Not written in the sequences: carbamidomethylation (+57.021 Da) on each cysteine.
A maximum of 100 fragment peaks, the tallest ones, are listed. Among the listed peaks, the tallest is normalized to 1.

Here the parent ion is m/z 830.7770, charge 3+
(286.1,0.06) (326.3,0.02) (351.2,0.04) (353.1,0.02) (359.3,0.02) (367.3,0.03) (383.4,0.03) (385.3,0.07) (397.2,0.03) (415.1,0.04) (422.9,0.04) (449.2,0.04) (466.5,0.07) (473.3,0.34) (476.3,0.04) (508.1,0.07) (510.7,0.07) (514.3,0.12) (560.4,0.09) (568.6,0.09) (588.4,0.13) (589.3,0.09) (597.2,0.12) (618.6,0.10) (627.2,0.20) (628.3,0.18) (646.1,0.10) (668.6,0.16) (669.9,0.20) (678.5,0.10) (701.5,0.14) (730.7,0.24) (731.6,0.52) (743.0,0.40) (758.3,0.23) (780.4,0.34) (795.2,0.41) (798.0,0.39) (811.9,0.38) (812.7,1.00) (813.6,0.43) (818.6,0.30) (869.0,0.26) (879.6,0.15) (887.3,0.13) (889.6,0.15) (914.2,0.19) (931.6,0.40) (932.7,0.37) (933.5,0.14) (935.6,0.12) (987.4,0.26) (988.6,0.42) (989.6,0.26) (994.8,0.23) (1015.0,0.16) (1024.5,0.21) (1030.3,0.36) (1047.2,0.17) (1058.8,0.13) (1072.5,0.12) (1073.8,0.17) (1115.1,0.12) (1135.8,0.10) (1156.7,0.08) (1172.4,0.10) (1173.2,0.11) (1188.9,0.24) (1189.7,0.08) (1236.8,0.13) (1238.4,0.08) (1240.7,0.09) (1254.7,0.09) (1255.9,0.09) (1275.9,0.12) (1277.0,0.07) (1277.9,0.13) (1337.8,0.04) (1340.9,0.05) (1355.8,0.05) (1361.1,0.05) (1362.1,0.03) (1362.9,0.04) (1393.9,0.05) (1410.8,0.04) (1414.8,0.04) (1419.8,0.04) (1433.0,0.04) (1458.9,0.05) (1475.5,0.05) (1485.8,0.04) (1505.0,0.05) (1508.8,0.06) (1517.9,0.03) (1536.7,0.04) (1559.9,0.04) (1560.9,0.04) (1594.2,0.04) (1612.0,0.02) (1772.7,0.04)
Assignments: 367.3 -> y7 2+ | 397.2 -> b4-H2O | 415.1 -> b4 | 466.5 -> y9 2+ | 476.3 -> y4 | 514.3 -> b5 | 568.6 -> y11 2+ | 627.2 -> b6 | 668.6 -> y13 2+ | 678.5 -> b13 2+ | 743.0 -> b14-H2O 2+ | 780.4 -> b15 2+ | 879.6 -> b17 2+ | 931.6 -> y9 | 988.6 -> y10 | 989.6 -> y10 isotope | 1135.8 -> y11 | 1236.8 -> y12 | 1254.7 -> b12 | 1355.8 -> b13 | 1485.8 -> b14-NH3 | 1559.9 -> b15 | 1560.9 -> b15 isotope
Possible identities:
#1 (fo)-VETGVIKPGM(ox)VVTFGPTGLSTEVK (prob. 45%)
#2 (fo)-VETGVLKPGM(ox)VVTFGPTGLSTEVK (prob. 45%)
Mass alone cannot separate the I and L versions.

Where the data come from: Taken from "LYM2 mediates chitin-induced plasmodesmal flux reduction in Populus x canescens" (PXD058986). The sample was sourced from Populus tremula x Populus alba. Sample details: strain: INRA 717-1B4; material: leaf; extract: chitin bead affinity pull-down, SDS-PAGE gel slice in-gel tryptic digest. For digestion, trypsin was used. The spectra were recorded on LTQ Orbitrap Velos. MS2 resolution: low (0.5 m/z tolerance).